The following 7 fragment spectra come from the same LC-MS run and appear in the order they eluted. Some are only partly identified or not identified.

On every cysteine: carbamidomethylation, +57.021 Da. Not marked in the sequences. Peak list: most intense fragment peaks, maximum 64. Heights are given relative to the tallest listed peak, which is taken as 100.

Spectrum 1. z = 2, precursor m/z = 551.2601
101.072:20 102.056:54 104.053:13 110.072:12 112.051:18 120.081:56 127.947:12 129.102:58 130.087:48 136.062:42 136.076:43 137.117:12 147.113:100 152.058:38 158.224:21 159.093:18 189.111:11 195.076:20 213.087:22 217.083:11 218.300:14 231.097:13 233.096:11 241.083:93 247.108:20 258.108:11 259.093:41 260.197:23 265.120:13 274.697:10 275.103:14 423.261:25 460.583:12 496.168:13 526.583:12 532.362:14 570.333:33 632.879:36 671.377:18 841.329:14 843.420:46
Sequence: Q[+0.9840]EGDTFYIK
Chance of being right: 0.99
Peak annotations: 102.056 a1+; 120.081 imm F; 129.102 y1-H2O+; 130.087 y1-NH3+; 136.076 imm Y; 147.113 y1+; 217.083 internal DT; 231.097 a2+; 241.083 b2-H2O+; 259.093 b2+; 260.197 y2+; 423.261 y3+; 570.333 y4+; 671.377 y5+; 843.420 y7+

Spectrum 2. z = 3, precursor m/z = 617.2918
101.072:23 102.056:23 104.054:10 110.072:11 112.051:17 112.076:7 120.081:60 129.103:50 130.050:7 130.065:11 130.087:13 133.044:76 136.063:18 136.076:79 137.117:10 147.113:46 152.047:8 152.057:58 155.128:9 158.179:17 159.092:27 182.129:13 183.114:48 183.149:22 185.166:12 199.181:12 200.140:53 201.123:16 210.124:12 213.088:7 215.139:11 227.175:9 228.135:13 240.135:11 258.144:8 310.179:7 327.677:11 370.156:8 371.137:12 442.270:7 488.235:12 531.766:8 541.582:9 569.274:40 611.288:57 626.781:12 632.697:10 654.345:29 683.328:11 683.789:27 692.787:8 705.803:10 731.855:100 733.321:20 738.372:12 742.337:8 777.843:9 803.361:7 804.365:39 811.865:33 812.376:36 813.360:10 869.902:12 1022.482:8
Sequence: QVCPLDNREWEFQ[+0.9840]K
Chance of being right: 0.65
Next best: QVCPLDN[+0.9840]REWEFQK, probability 0.25
The site of the modification is ambiguous.
Peak annotations (top candidate): 101.072 a1+; 102.056 imm E; 120.081 imm F; 129.103 y1-H2O+; 130.087 y1-NH3+; 133.044 imm C(cam); 147.113 y1+; 159.092 imm W; 200.140 a2+; 210.124 b2-H2O+; 228.135 b2+; 258.144 y2-H2O+; 370.156 b3-H2O+; 371.137 b3-NH3+; 488.235 y11+++; 541.582 y12+++; 569.274 y8++; 611.288 precursor-H2O+++; 626.781 y9++; 683.328 y10++; 705.803 b11-NH3++; 731.855 y11++; 803.361 y12-NH3++; 811.865 y12++

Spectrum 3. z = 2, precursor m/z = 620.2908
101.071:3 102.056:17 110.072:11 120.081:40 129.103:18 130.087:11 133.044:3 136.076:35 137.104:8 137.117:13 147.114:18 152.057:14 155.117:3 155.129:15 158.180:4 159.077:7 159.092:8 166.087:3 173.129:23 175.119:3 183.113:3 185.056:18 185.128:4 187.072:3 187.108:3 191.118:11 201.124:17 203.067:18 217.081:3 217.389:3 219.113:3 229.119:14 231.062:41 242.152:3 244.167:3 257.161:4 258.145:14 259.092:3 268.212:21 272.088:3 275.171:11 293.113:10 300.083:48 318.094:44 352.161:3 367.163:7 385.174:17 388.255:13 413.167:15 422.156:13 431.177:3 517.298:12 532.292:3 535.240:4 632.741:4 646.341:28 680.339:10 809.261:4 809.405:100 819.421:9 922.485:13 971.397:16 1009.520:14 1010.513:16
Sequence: N[+0.9840]DSIYEELQK
Chance of being right: 0.99
Peak annotations: 101.071 imm Q; 102.056 imm E; 129.103 y1-H2O+; 130.087 y1-NH3+; 136.076 imm Y; 147.114 y1+; 173.129 internal SI-CO; 183.113 internal SI-H2O; 201.124 internal SI; 203.067 a2+; 231.062 b2+; 242.152 internal LQ; 257.161 y2-H2O+; 258.145 y2-NH3+; 259.092 internal EE; 275.171 y2+; 293.113 internal YE; 300.083 b3-H2O+; 318.094 b3+; 388.255 y3+; 413.167 b4-H2O+; 422.156 internal YEE; 431.177 b4+; 517.298 y4+; 535.240 internal IYEE; 646.341 y5+; 809.405 y6+; 922.485 y7+; 1009.520 y8+

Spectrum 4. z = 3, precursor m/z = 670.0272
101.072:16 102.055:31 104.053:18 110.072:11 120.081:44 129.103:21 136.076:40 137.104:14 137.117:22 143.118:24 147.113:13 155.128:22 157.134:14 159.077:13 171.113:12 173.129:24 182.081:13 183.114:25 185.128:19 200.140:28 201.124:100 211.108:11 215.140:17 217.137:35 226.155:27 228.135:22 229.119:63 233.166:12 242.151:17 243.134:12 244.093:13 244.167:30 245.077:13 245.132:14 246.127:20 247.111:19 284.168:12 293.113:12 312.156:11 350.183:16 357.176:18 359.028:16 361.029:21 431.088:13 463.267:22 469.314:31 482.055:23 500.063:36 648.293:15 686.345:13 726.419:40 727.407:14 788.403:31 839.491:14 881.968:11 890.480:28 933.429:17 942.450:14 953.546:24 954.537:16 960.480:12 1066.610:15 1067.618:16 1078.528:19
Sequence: VEEDLDQILNLGAEPKPK
Chance of being right: 0.90
Peak annotations: 101.072 imm Q; 102.055 imm E; 129.103 y1-H2O+; 147.113 y1+; 201.124 a2+; 211.108 b2-H2O+; 226.155 y2-H2O+; 229.119 b2+; 242.151 internal LGA; 244.167 y2+; 357.176 internal LDQ; 469.314 y4+; 726.419 y7+; 881.968 y16-NH3++; 890.480 y16++; 942.450 b8+; 953.546 y9+

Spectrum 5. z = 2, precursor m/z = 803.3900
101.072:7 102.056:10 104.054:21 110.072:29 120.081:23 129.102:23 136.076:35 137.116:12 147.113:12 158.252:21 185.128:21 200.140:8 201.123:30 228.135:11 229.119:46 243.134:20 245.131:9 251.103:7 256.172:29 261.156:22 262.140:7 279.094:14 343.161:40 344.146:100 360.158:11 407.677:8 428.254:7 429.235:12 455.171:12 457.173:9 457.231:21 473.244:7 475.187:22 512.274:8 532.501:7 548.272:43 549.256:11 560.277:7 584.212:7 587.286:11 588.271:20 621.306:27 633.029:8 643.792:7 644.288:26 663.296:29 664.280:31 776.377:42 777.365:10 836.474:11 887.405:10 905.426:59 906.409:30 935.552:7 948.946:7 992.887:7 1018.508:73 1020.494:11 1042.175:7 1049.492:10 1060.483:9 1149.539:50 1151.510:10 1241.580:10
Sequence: LDN[+0.9840]LMLELDGTENK
Chance of being right: 0.99
Peak annotations: 102.056 imm E; 104.054 imm M; 129.102 y1-H2O+; 147.113 y1+; 201.123 a2+; 229.119 b2+; 243.134 internal LE; 245.131 internal LM; 261.156 y2+; 344.146 b3+; 360.158 internal N[+0.9840]LM; 429.235 a4+; 457.231 b4+; 473.244 internal N[+0.9840]LML; 475.187 internal DN[+0.9840]LM; 548.272 y5+; 560.277 a5+; 588.271 b5+; 663.296 y6+; 776.377 y7+; 887.405 y8-H2O+; 905.426 y8+; 1018.508 y9+; 1149.539 y10+

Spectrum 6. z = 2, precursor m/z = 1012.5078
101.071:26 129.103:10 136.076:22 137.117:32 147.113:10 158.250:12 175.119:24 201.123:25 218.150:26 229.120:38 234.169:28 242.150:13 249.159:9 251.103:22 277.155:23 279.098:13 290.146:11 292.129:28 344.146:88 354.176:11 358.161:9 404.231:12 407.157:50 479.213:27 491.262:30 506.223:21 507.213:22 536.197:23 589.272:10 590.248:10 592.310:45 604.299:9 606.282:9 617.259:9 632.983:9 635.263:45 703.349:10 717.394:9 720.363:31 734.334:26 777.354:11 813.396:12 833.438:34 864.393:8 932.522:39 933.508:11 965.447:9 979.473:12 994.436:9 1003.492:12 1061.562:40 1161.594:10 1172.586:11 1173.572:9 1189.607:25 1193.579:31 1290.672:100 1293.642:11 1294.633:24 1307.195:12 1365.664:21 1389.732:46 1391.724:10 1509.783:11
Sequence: VEDYQVTQEVLQTSWAK
Chance of being right: 0.99
Peak annotations: 101.071 imm Q; 129.103 y1-H2O+; 136.076 imm Y; 147.113 y1+; 201.123 a2+; 218.150 y2+; 229.120 b2+; 242.150 internal LQ; 251.103 internal DY-CO; 279.098 internal DY; 292.129 internal YQ; 344.146 b3+; 404.231 y3+; 407.157 internal DYQ; 479.213 a4+; 491.262 y4+; 506.223 internal DYQV; 507.213 b4+; 536.197 internal EDYQ; 592.310 y5+; 617.259 b5-H2O+; 635.263 b5+; 703.349 y6-NH3+; 720.363 y6+; 734.334 b6+; 833.438 y7+; 932.522 y8+; 1003.492 precursor-H2O++; 1061.562 y9+; 1172.586 y10-NH3+; 1189.607 y10+; 1290.672 y11+; 1389.732 y12+

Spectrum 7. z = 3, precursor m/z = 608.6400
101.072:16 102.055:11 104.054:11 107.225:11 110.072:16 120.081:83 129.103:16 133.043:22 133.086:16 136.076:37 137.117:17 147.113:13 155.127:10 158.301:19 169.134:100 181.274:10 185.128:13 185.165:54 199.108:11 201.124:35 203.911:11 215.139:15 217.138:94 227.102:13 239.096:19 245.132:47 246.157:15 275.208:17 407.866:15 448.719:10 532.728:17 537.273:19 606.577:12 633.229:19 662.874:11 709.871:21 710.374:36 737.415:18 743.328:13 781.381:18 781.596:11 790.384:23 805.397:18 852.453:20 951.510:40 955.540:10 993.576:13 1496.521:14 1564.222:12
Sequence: LMCPQ[+0.9840]EIVDYIADKK
Chance of being right: 0.95
Peak annotations: 102.055 imm E; 104.054 imm M; 129.103 y1-H2O+; 133.043 imm C(cam); 136.076 imm Y; 147.113 y1+; 217.138 a2+; 245.132 b2+; 275.208 y2+; 710.374 y12++; 737.415 y6+; 781.381 y13-H2O++; 790.384 y13++; 852.453 y7+; 951.510 y8+

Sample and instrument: Material from Homo sapiens was analysed. Proteins were proteolysed with trypsin. Frag. method: HCD.